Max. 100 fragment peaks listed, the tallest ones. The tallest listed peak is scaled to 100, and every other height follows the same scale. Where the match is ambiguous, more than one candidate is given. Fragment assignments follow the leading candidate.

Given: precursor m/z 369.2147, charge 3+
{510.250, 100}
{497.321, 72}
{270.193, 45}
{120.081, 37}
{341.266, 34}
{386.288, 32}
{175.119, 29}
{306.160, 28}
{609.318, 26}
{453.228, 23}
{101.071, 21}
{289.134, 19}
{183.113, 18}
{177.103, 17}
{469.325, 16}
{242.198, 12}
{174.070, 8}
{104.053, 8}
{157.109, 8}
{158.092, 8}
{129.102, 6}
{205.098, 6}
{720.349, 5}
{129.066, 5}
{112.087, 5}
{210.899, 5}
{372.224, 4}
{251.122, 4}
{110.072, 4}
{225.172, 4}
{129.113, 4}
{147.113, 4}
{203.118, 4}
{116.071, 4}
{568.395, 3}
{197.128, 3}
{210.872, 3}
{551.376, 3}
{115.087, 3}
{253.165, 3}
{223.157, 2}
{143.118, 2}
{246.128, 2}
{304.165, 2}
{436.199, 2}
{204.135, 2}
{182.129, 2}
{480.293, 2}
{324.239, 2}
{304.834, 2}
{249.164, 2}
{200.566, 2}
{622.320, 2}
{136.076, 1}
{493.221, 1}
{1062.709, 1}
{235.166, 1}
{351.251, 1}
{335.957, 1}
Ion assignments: 101.07 imm Q, 104.05 imm M, 112.09 imm R-NH3, 120.08 imm F, 129.11 a1, 157.11 y1-H2O, 158.09 y1-NH3, 175.12 y1, 177.10 internal GF-CO, 205.10 internal GF, 242.20 a2, 249.16 b4(2+), 253.17 b2-NH3, 270.19 b2, 289.13 y2-NH3, 304.17 internal VGF, 306.16 y2, 341.27 a3, 351.25 b3-H2O, 436.20 y3-NH3, 453.23 y3, 469.33 a4, 480.29 b4-NH3, 493.22 y4-NH3, 497.32 b4, 510.25 y4, 609.32 y5, 720.35 y6-NH3
Match: RLVQVGFMR [secure, 99%]
PTMs: none | Chemical formula: C49H84N16O11S | Precursor error: -0.3 ppm | Share of listed intensity explained: 79% | Bonds covered: 6 of 8 | Observed mass: 1104.622 Da

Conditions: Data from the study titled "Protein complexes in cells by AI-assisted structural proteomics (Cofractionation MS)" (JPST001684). The sample originates from Bacillus subtilis subsp. subtilis str. 168. Proteolysis: trypsin. Acquisition was done on Q Exactive.